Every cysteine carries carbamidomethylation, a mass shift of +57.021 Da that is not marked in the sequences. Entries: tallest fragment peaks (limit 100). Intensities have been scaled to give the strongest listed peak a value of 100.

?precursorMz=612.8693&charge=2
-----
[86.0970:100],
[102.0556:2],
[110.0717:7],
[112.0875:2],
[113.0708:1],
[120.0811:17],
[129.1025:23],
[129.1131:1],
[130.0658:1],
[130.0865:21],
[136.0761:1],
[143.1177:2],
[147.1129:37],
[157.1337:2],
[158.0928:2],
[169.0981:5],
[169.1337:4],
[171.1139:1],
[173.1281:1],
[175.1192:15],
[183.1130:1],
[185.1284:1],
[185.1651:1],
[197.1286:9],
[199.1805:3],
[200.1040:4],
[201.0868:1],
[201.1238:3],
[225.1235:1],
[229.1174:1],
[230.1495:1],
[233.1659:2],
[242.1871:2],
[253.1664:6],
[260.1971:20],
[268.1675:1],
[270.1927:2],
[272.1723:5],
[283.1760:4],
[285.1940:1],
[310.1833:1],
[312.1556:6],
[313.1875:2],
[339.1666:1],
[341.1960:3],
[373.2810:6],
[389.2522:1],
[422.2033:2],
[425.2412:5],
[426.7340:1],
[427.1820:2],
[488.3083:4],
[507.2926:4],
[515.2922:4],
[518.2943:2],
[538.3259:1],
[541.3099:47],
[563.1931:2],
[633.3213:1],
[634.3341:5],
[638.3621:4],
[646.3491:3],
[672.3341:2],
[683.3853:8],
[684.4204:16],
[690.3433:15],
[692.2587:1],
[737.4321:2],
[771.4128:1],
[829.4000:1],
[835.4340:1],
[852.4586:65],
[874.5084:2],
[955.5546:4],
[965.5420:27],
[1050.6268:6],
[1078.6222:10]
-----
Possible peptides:
1) IRGVDPVDIIK, 99%
PTMs: none; Intensity explained: 72%; Bonds covered: 7 of 10; Neutral mass: 1223.724 Da; Residues whose order the peaks leave open: I1-R2, G3-D5
Fragment assignments:
ion	m/z
immonium L/I	86.0970
immonium R-NH3	112.0875
y1-H2O	129.1025
immonium R	129.1131
y1-NH3	130.0865
y1	147.1129
int(PV-CO)	169.1337
int(PV)	197.1286
int(DI-CO)	201.1238
int(DI)	229.1174
y2-H2O	242.1871
b2-NH3	253.1664
y2	260.1971
b2	270.1927
int(VDP)	312.1556
y3	373.2810
int(PVDI)	425.2412
b8^2	426.7340
int(DPVD)	427.1820
y4	488.3083
int(PVDII)	538.3259
b5	541.3099
b6	638.3621
b7	737.4321
b8-NH3	835.4340
b8	852.4586
y9	955.5546
b9	965.5420
a10	1050.6268
b10	1078.6222

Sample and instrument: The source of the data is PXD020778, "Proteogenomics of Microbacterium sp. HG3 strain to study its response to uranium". Sample source (organism): Microbacterium sp. Experimental condition: strain: HG3. For digestion, trypsin was used. Tandem mass spectra were obtained on Q Exactive HF.